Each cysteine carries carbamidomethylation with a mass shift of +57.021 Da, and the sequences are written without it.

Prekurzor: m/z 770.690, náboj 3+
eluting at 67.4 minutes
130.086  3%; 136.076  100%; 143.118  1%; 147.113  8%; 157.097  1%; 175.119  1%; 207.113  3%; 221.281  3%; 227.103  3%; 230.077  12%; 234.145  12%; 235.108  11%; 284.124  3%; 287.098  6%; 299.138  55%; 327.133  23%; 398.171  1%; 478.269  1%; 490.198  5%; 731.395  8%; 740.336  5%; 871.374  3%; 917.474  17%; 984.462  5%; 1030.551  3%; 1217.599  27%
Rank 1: YYYAVNDGFPGDHYAVMISK
Match confidence: 0.90
Mods: none
Intensity explained: 83%
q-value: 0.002
Measured neutral mass: 2309.048 Da
Residues whose order the peaks leave open: A4-F9, P10-V16, M17-I18
Explained peaks: y1-NH3 (130.086), imm. Y (136.076), y1 (147.113), internal YA-CO (207.113), internal ND (230.077), y2 (234.145), internal YA (235.108), internal NDG (287.098), a2 (299.138), b2 (327.133), internal YYA (398.171), y4 (478.269), b3 (490.198), y11 (1217.599)

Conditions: The digest was prepared with trypsin. The data come from Q Exactive.